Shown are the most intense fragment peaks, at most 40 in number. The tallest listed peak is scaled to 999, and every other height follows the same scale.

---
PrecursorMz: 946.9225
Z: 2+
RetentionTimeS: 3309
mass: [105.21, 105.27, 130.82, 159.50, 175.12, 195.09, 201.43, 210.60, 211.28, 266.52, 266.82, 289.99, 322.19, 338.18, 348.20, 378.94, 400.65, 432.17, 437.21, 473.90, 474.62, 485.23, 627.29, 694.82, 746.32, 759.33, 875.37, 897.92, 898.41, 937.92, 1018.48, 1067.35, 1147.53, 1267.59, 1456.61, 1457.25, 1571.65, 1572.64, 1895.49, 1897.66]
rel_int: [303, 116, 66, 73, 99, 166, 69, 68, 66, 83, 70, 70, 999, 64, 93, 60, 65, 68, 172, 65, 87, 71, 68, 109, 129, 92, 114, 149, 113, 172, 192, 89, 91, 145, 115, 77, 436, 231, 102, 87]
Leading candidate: VFEEIREDEHGDDFR, confident
Formula: C81H117N23O30
Monoisotopic mass: 1891.8337 Da
Mass error: -1.7 ppm
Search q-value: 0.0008
Protein: Uncharacterized protein (AXG93_638s1410, A0A176W6R4)
Protein positions: 188-202
Taxon: Marchantia polymorpha
Residues whose order the peaks leave open: V1-E3, I5-D8, H10-D12
Peaks accounted for:
175.12 → y1
195.09 → internal HG
322.19 → y2
437.21 → y3
694.82 → y11(2+)
746.32 → y6
759.33 → y12(2+)
875.37 → y7
937.92 → prec-H2O(2+)
1018.48 → b8
1147.53 → b9
1456.61 → b12
1571.65 → b13

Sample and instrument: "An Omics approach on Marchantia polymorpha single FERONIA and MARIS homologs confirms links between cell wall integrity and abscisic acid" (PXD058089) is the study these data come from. Sample organism: Marchantia polymorpha. Sample conditions: run type: fraction series; material: thallus with rhizoids; pooled conditions: Tak-1, Tak-2, Mpfer-1, Mpmri-1; extract: strong cation exchange fractionation; fraction: SCX fraction 8. enzyme=trypsin. Data were collected with HCD fragmentation on Q Exactive Plus.